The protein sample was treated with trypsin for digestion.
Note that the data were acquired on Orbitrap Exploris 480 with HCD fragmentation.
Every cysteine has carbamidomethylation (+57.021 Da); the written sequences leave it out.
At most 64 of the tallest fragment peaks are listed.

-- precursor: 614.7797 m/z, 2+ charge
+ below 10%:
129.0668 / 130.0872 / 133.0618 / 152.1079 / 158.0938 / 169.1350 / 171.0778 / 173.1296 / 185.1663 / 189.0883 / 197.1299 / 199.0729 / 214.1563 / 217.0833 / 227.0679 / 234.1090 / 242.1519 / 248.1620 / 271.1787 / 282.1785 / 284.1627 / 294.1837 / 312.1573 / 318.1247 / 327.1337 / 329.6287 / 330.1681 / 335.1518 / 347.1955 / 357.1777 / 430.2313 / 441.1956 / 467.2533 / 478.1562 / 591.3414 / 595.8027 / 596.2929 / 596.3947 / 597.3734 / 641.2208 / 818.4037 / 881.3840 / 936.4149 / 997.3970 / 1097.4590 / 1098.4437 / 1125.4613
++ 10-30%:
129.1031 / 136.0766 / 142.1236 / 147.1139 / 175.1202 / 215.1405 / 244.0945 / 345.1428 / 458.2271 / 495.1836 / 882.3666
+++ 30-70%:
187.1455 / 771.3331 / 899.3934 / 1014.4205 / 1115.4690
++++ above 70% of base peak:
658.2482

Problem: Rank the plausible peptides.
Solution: ITDQIYCCR, very strong

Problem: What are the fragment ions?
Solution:
175.1202: y1
335.1518: y2
495.1836: y3
658.2482: y4
329.6287: y4++
771.3331: y5
899.3934: y6
1014.4205: y7
1115.4690: y8
215.1405: b2
330.1681: b3
458.2271: b4
158.0938: y1-NH3
318.1247: y2-NH3
478.1562: y3-NH3
641.2208: y4-NH3
882.3666: y6-NH3
997.3970: y7-NH3
1097.4590: y8-H2O
1098.4437: y8-NH3
197.1299: b2-H2O
312.1573: b3-H2O
187.1455: a2
430.2313: a4
189.0883: internal-TD-CO
199.0729: internal-TD-H2O
214.1563: internal-QI-CO
217.0833: internal-TD
242.1519: internal-QI
244.0945: internal-DQ
327.1337: internal-TDQ-H2O
345.1428: internal-TDQ
357.1777: internal-DQI
136.0766: imm(Y)